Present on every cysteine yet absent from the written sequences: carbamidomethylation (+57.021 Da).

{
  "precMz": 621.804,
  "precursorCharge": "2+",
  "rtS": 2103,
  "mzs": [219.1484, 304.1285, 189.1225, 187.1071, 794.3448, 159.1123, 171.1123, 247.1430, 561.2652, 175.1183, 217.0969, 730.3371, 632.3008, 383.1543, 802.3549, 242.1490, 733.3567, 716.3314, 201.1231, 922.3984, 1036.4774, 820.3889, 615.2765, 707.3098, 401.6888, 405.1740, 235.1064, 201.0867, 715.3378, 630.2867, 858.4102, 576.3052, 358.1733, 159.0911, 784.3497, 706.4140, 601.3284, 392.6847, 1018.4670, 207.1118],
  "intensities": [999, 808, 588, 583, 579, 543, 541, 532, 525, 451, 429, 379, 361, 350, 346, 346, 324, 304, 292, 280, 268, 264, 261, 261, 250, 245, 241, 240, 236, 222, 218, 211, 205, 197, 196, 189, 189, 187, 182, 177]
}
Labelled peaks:
- 219.1484: a(2)
- 189.1225: y(2)
- 171.1123: y(2)-H2O
- 247.1430: b(2)
- 561.2652: b(5)
- 632.3008: b(6)
- 1036.4774: b(10)-H2O
- 615.2765: b(6)-NH3
- 715.3378: b(7)-H2O
- 358.1733: b(3)-H2O
Possible identities:
#1 FVENAATSFSVA (almost certain, 99%)
Mods: none
Monoisotopic mass: 1241.5928 Da
Explained intensity: 32%
Backbone bonds with an ion: 4 of 11
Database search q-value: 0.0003
Neutral mass: 1241.593 Da
Stretches of unproven order: F1-V2, E3-A5, T7-S10, V11-A12

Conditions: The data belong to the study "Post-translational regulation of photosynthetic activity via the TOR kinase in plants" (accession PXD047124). Biological source: Nicotiana benthamiana. Conditions of this sample: material: leaf; treatment: biotin labelling; time: 2 h; extract: streptavidin enrichment of biotinylated proteins. Proteolytic enzyme: trypsin. Mass spectrometer Q Exactive, fragmentation HCD.